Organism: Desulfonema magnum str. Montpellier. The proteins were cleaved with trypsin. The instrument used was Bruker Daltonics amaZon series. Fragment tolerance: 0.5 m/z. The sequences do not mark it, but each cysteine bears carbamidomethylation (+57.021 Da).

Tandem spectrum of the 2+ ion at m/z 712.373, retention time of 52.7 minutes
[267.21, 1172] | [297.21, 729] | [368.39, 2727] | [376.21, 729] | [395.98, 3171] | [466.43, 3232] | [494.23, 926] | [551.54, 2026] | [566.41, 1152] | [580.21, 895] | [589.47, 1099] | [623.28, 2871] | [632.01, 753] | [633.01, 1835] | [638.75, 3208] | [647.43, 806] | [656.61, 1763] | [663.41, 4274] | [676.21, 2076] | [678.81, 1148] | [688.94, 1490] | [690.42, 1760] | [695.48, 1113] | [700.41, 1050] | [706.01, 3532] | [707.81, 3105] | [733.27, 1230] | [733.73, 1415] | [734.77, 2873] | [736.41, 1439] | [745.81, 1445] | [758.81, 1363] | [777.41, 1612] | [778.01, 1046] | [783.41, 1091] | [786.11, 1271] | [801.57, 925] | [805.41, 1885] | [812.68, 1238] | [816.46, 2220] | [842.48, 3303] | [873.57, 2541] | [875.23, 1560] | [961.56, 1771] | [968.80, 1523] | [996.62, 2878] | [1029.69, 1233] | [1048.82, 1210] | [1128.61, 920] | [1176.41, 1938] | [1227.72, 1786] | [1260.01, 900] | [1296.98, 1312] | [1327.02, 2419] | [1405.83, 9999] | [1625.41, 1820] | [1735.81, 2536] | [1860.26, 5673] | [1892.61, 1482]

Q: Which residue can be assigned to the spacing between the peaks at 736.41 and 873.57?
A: Observed difference: 137.16. Matching residue: histidine (H). Residue mass: 137.06.

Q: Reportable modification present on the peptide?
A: None.

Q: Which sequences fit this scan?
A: VPVVVGHICSGATK
Probability: 99%
Runners-up: none

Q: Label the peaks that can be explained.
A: 376.21 y4, 494.23 b5, 551.54 b6, 623.28 y6, 736.41 y7, 783.41 b8-H2O, 801.57 b8, 873.57 y8, 961.56 b9, 1029.69 y10, 1048.82 b10, 1128.61 y11, 1227.72 y12

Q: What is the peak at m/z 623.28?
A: m/z: 623.28 | Ion: y6 | Description: the last 6 residues (CSGATK), charge 1+